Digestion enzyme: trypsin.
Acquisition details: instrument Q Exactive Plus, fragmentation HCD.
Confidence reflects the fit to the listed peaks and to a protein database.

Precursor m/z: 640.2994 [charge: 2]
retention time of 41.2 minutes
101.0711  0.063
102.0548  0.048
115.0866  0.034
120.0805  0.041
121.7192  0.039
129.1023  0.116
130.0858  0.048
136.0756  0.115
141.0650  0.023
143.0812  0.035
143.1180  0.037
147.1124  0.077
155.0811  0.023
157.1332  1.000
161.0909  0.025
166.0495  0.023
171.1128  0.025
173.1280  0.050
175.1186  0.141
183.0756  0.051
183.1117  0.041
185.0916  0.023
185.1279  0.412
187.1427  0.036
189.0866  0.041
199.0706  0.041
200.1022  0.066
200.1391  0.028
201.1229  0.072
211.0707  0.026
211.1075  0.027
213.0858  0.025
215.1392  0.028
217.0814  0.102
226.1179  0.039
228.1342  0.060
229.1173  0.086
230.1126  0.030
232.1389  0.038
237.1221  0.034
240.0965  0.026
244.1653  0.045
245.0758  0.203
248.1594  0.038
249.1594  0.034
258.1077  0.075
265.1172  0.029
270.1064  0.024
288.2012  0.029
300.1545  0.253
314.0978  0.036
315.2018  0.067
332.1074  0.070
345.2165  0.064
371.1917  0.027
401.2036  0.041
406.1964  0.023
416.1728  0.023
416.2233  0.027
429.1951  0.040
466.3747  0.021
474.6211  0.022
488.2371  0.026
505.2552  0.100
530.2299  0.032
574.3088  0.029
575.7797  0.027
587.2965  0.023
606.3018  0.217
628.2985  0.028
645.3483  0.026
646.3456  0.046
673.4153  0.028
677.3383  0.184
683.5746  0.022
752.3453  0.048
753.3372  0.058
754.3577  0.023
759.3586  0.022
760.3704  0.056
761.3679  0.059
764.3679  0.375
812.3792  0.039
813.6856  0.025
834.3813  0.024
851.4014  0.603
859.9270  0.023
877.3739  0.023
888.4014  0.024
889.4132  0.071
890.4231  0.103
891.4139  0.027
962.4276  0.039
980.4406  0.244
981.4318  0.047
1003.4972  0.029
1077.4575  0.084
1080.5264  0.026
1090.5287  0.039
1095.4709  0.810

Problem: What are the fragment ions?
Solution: 175.1186 = y1 | 288.2012 = y2 | 505.2552 = y4 | 606.3018 = y5 | 677.3383 = y6 | 764.3679 = y7 | 851.4014 = y8 | 980.4406 = y9 | 1095.4709 = y10 | 185.1279 = b2 | 300.1545 = b3 | 429.1951 = b4 | 834.3813 = y8-NH3 | 962.4276 = y9-H2O | 1077.4575 = y10-H2O | 157.1332 = a2 | 401.2036 = a4 | 143.1180 = GL-CO internal | 171.1128 = GL internal | 189.0866 = ES-CO internal | 199.0706 = ES-H2O internal | 201.1229 = ID-CO internal | 217.0814 = ES internal | 229.1173 = ID internal | 245.0758 = DE internal | 314.0978 = DES-H2O internal | 332.1074 = DES internal | 102.0548 = imm. E

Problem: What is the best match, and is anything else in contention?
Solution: AIDESSATC[+57.0215]GLR
ID confidence: near certain
Also possible: none close